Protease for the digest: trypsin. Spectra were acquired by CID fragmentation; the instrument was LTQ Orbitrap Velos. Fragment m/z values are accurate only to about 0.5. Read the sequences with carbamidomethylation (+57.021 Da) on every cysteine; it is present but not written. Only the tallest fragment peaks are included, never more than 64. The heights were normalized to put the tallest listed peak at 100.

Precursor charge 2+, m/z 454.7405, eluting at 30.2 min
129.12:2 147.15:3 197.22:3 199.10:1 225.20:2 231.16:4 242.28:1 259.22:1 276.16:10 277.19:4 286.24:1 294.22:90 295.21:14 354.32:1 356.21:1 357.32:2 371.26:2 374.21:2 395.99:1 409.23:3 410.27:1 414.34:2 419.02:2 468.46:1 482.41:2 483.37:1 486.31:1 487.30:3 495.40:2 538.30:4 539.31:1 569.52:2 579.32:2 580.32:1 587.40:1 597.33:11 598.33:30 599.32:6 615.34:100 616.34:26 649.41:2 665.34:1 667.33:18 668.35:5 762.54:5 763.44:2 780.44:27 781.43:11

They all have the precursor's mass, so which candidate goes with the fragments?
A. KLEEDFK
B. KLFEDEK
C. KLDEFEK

KLEEDFK, listed as A.

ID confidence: confident
Explained peaks: b5 615.34 | y2 294.22 | b5-NH3 598.33 | y6 780.44 | b5 isotope 616.34 | y5 667.33 | y6 isotope 781.43 | b5-H2O 597.33 | y2-H2O 276.16 | b5-NH3 isotope 599.32 | y5 isotope 668.35 | y4 538.30 | y3 409.23 | y1 147.15 | y1-H2O 129.12 | b3 371.26 | y4 isotope 539.31